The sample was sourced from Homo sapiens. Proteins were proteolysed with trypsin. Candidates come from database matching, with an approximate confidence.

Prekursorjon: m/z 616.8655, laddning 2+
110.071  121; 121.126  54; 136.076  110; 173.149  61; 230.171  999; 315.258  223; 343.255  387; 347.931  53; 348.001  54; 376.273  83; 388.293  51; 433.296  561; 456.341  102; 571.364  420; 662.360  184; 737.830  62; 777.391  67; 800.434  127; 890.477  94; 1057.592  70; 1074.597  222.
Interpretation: (tmt)-LLDNDGK(tmt)
Posterior probability: 99%
Modifications: a TMT 6/10/11-plex tag on the N-terminus and a TMT 6/10/11-plex tag on K7
Elemental formula: C48[13C]8H95N11[15N]2O17
Precursor error: -1.1 ppm
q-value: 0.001
Cleavage: one end was not made by the enzyme
Interpreted peaks:
376.273  y(1) +K(tmt)
433.296  y(2) +G
662.360  y(4) +ND
777.391  y(5) +D
890.477  y(6) +L
343.255  b(1) +(tmt)-L
456.341  b(2) +L
571.364  b(3) +D
800.434  b(5) +ND
315.258  a(1)
230.171  intact tag